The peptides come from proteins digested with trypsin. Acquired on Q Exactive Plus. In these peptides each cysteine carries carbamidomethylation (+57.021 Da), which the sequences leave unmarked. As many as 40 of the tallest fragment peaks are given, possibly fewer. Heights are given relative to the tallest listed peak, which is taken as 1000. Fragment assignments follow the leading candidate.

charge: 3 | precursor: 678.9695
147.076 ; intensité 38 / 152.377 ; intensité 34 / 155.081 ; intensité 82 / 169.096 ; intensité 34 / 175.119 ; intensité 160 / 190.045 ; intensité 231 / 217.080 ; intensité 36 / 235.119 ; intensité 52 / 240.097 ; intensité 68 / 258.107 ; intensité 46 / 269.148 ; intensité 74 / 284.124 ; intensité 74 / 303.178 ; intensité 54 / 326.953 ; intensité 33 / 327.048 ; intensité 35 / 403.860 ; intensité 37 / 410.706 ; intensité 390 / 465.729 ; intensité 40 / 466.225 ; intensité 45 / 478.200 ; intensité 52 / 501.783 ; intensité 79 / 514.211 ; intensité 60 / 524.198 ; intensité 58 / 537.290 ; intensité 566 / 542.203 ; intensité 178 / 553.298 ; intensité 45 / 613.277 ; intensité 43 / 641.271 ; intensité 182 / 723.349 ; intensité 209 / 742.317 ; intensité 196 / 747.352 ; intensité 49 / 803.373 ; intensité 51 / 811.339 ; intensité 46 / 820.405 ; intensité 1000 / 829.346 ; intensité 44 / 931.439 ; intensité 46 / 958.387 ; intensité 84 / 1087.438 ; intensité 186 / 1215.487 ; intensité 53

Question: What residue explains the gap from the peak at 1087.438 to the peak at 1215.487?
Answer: Taking the difference yields 128.049, in agreement with glutamine (Q), residue mass 128.059.

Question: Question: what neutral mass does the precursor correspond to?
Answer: 2033.887 Da, calculated as (m/z − 1.00728) × 3.

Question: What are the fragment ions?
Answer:
175.12	y1+ +R
303.18	y2+ +Q
537.29	y4+ +PH
269.15	y4++
723.35	y6+ +GE
820.41	y7+ +P
410.71	y7++
747.35	y13++
542.20	b4+
641.27	b5+ +V
742.32	b6+ +T
829.35	b7+ +S
958.39	b8+ +E
1087.44	b9+ +E
1215.49	b10+ +Q
803.37	y7-NH3+
931.44	y8-NH3+
465.73	y8-H2O++
466.23	y8-NH3++
478.20	b4-CH4SO+
811.34	b7-H2O+
514.21	a4+
613.28	a5+
155.08	internal PG
217.08	internal SE
235.12	internal PH
240.10	internal EQ-H2O
258.11	internal EQ
284.12	internal PGE

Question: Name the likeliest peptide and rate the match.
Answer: [+42.0106]-M[+15.9949]QSHVTSEEQPGEPHQR, 0.99